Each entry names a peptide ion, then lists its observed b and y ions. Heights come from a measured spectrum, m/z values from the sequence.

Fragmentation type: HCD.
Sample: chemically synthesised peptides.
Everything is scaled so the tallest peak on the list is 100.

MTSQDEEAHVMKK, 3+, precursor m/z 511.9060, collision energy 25
x: 147.113; h: 3; ion: y1
x: 233.095; h: 19; ion: b2
x: 275.208; h: 1; ion: y2
x: 406.248; h: 2; ion: y3
x: 486.253; h: 1; ion: y8^2
x: 505.317; h: 1; ion: y4
x: 543.766; h: 8; ion: y9^2
x: 607.795; h: 7; ion: y10^2
x: 651.311; h: 100; ion: y11^2
x: 701.835; h: 78; ion: y12^2
x: 713.413; h: 1; ion: y6
x: 971.498; h: 2; ion: y8
x: 1086.525; h: 1; ion: y9

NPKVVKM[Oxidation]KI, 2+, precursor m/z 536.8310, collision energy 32
x: 260.197; h: 38; ion: y2
x: 407.232; h: 35; ion: y3
x: 407.236; h: 35; ion: b7^2
x: 431.283; h: 58; ion: y7^2
x: 439.266; h: 38; ion: b4
x: 479.810; h: 100; ion: y8^2
x: 634.396; h: 46; ion: y5
x: 733.464; h: 44; ion: y6

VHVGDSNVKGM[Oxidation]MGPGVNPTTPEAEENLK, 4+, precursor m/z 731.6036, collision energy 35
x: 147.113; h: 33; ion: y1
x: 237.135; h: 100; ion: b2
x: 260.197; h: 7; ion: y2
x: 298.145; h: 10; ion: b6^2
x: 336.203; h: 35; ion: b3
x: 374.240; h: 10; ion: y3
x: 443.541; h: 9; ion: b13^3
x: 465.232; h: 30; ion: y8^2
x: 503.282; h: 8; ion: y4
x: 508.251; h: 6; ion: b5
x: 570.777; h: 18; ion: b11^2
x: 632.325; h: 15; ion: y5
x: 664.808; h: 16; ion: b13^2
x: 703.362; h: 31; ion: y6
x: 713.334; h: 31; ion: b14^2
x: 741.845; h: 23; ion: b15^2
x: 808.395; h: 19; ion: b8
x: 832.405; h: 22; ion: y7
x: 848.401; h: 20; ion: b17^2
x: 929.457; h: 83; ion: y8
x: 1030.505; h: 18; ion: y9
x: 1046.501; h: 10; ion: b21^2
x: 1131.553; h: 10; ion: y10

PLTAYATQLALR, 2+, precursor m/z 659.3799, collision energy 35
x: 175.119; h: 27; ion: y1
x: 211.144; h: 82; ion: b2
x: 288.203; h: 7; ion: y2
x: 312.192; h: 41; ion: b3
x: 359.240; h: 9; ion: y3
x: 383.229; h: 23; ion: b4
x: 468.269; h: 2; ion: y8^2
x: 472.324; h: 9; ion: y4
x: 546.292; h: 7; ion: b5
x: 600.383; h: 11; ion: y5
x: 617.329; h: 2; ion: b6
x: 701.430; h: 37; ion: y6
x: 718.377; h: 2; ion: b7
x: 772.468; h: 68; ion: y7
x: 846.436; h: 2; ion: b8
x: 935.531; h: 65; ion: y8
x: 1006.568; h: 47; ion: y9
x: 1107.616; h: 100; ion: y10
x: 1220.700; h: 20; ion: y11

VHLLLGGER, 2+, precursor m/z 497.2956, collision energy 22
x: 175.119; h: 3; ion: y1
x: 237.135; h: 79; ion: b2
x: 350.219; h: 39; ion: b3
x: 418.204; h: 30; ion: y4
x: 447.761; h: 54; ion: y8^2
x: 463.303; h: 19; ion: b4
x: 531.289; h: 23; ion: y5
x: 576.387; h: 16; ion: b5
x: 644.373; h: 48; ion: y6
x: 757.457; h: 100; ion: y7

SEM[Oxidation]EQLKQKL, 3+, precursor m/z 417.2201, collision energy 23
x: 132.102; h: 8; ion: y1
x: 217.082; h: 21; ion: b2
x: 258.679; h: 2; ion: y4^2
x: 260.197; h: 2; ion: y2
x: 443.771; h: 9; ion: y7^2
x: 516.350; h: 3; ion: y4
x: 517.289; h: 100; ion: y8^2
x: 581.810; h: 19; ion: y9^2
x: 629.434; h: 3; ion: y5

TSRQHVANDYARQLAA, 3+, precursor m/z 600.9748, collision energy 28
x: 161.092; h: 34; ion: y2
x: 305.656; h: 29; ion: b5^2
x: 355.191; h: 53; ion: b6^2
x: 390.709; h: 37; ion: b7^2
x: 447.731; h: 9; ion: b8^2
x: 505.244; h: 33; ion: b9^2
x: 610.306; h: 35; ion: b5
x: 664.839; h: 6; ion: y12^2
x: 709.374; h: 8; ion: b6
x: 728.868; h: 13; ion: y13^2
x: 792.436; h: 15; ion: y7
x: 806.919; h: 11; ion: y14^2
x: 820.916; h: 100; ion: b14^2
x: 856.435; h: 33; ion: b15^2
x: 907.463; h: 4; ion: y8
x: 1009.481; h: 5; ion: b9
x: 1021.506; h: 17; ion: y9
x: 1092.543; h: 26; ion: y10

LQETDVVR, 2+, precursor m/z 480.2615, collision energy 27
x: 175.119; h: 8; ion: y1
x: 242.150; h: 54; ion: b2
x: 274.187; h: 6; ion: y2
x: 295.169; h: 2; ion: y5^2
x: 359.690; h: 1; ion: y6^2
x: 371.193; h: 7; ion: b3
x: 373.256; h: 7; ion: y3
x: 423.719; h: 16; ion: y7^2
x: 488.283; h: 7; ion: y4
x: 589.330; h: 26; ion: y5
x: 686.336; h: 2; ion: b6
x: 718.373; h: 100; ion: y6
x: 846.432; h: 10; ion: y7

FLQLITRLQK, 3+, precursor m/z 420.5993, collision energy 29
x: 147.113; h: 24; ion: y1
x: 261.160; h: 33; ion: b2
x: 275.171; h: 4; ion: y2
x: 323.206; h: 11; ion: y5^2
x: 379.748; h: 20; ion: y6^2
x: 389.218; h: 5; ion: b3
x: 436.290; h: 43; ion: y7^2
x: 500.319; h: 100; ion: y8^2
x: 544.357; h: 7; ion: y4
x: 556.861; h: 78; ion: y9^2
x: 645.404; h: 46; ion: y5
x: 758.488; h: 65; ion: y6
x: 871.572; h: 39; ion: y7

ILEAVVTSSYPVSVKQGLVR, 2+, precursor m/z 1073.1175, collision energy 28
x: 175.119; h: 6; ion: y1
x: 227.175; h: 9; ion: b2
x: 274.187; h: 2; ion: y2
x: 356.218; h: 11; ion: b3
x: 427.255; h: 25; ion: b4
x: 444.293; h: 5; ion: y4
x: 526.324; h: 37; ion: b5
x: 541.838; h: 2; ion: y10^2
x: 572.352; h: 7; ion: y5
x: 625.392; h: 17; ion: b6
x: 700.446; h: 10; ion: y6
x: 710.401; h: 2; ion: y13^2
x: 726.440; h: 9; ion: b7
x: 760.925; h: 8; ion: y14^2
x: 799.515; h: 5; ion: y7
x: 810.459; h: 15; ion: y15^2
x: 813.472; h: 2; ion: b8
x: 859.994; h: 9; ion: y16^2
x: 886.547; h: 13; ion: y8
x: 895.512; h: 16; ion: y17^2
x: 900.504; h: 2; ion: b9
x: 960.033; h: 14; ion: y18^2
x: 985.615; h: 2; ion: y9
x: 1016.576; h: 2; ion: y19^2
x: 1063.567; h: 4; ion: b10
x: 1082.668; h: 100; ion: y10
x: 1245.731; h: 27; ion: y11
x: 1332.763; h: 25; ion: y12
x: 1419.795; h: 28; ion: y13
x: 1520.843; h: 40; ion: y14
x: 1619.911; h: 26; ion: y15
x: 1718.980; h: 2; ion: y16

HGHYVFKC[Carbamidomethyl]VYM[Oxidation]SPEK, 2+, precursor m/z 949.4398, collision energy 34
x: 147.113; h: 18; ion: y1
x: 195.088; h: 85; ion: b2
x: 332.147; h: 31; ion: b3
x: 373.208; h: 100; ion: y3
x: 460.240; h: 68; ion: y4
x: 495.210; h: 33; ion: b4
x: 594.278; h: 95; ion: b5
x: 770.339; h: 23; ion: y6
x: 880.910; h: 31; ion: y14^2
x: 1029.438; h: 24; ion: y8
x: 1403.670; h: 28; ion: y11

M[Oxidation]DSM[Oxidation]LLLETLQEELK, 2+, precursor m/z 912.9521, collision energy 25
x: 147.113; h: 15; ion: y1
x: 260.197; h: 13; ion: y2
x: 263.070; h: 22; ion: b2
x: 350.102; h: 10; ion: b3
x: 389.239; h: 11; ion: y3
x: 497.137; h: 26; ion: b4
x: 518.282; h: 18; ion: y4
x: 610.221; h: 45; ion: b5
x: 646.341; h: 25; ion: y5
x: 723.305; h: 45; ion: b6
x: 759.425; h: 21; ion: y6
x: 836.389; h: 30; ion: b7
x: 860.472; h: 53; ion: y7
x: 965.432; h: 19; ion: b8
x: 989.515; h: 80; ion: y8
x: 1102.599; h: 100; ion: y9
x: 1215.683; h: 60; ion: y10
x: 1328.767; h: 29; ion: y11
x: 1475.803; h: 12; ion: y12

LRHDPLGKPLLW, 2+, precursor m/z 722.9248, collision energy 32
x: 205.097; h: 21; ion: y1
x: 270.192; h: 10; ion: b2
x: 318.181; h: 26; ion: y2
x: 407.251; h: 6; ion: b3
x: 431.265; h: 1; ion: y3
x: 459.269; h: 8; ion: b8^2
x: 507.796; h: 11; ion: b9^2
x: 522.278; h: 100; ion: b4
x: 528.318; h: 21; ion: y4
x: 564.338; h: 9; ion: b10^2
x: 619.331; h: 1; ion: b5
x: 620.880; h: 6; ion: b11^2
x: 656.413; h: 1; ion: y5
x: 713.434; h: 2; ion: y6
x: 732.415; h: 16; ion: b6
x: 789.437; h: 16; ion: b7
x: 917.532; h: 40; ion: b8
x: 923.571; h: 4; ion: y8
x: 1014.584; h: 1; ion: b9
x: 1127.668; h: 2; ion: b10

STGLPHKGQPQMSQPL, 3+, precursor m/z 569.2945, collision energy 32
x: 132.102; h: 3; ion: y1
x: 189.087; h: 7; ion: b2
x: 229.155; h: 100; ion: y2
x: 246.108; h: 11; ion: b3
x: 359.193; h: 5; ion: b4
x: 453.743; h: 1; ion: b9^2
x: 566.299; h: 8; ion: b11^2
x: 631.819; h: 11; ion: b12^2
x: 675.335; h: 10; ion: b13^2
x: 739.364; h: 9; ion: b14^2
x: 906.479; h: 12; ion: b9
x: 1131.591; h: 2; ion: b11